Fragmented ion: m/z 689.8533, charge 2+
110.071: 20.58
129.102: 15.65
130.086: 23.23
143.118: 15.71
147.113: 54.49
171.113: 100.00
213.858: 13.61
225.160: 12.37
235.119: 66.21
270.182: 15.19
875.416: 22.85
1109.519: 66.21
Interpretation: VAVPHQDDADALK
Conf.: good
Close rivals: n/a
Mods: none
Formula: C59H95N17O21
Precursor mass error: +2.3 ppm
Matched intensity: 94%
Bond coverage: 4 of 12
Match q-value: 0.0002
Source protein: Flavodoxin-dependent (E)-4-hydroxy-3-methylbut-2-enyl-diphosphate synthase (ispG, A0ACD4B218)
Residues: 70-82
Measured neutral mass: 1377.692 Da
Ions assigned: Imm-H (110.07), y1-H2O (129.10), y1-NH3 (130.09), a2 (143.12), y1 (147.11), b2 (171.11), internal PH (235.12), b3 (270.18), y8 (875.42), y10 (1109.52)

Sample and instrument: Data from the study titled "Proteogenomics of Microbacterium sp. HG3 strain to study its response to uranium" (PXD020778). The sample was sourced from Microbacterium sp. The proteins had been digested by trypsin. The mass spectrometer used for acquisition was Q Exactive HF.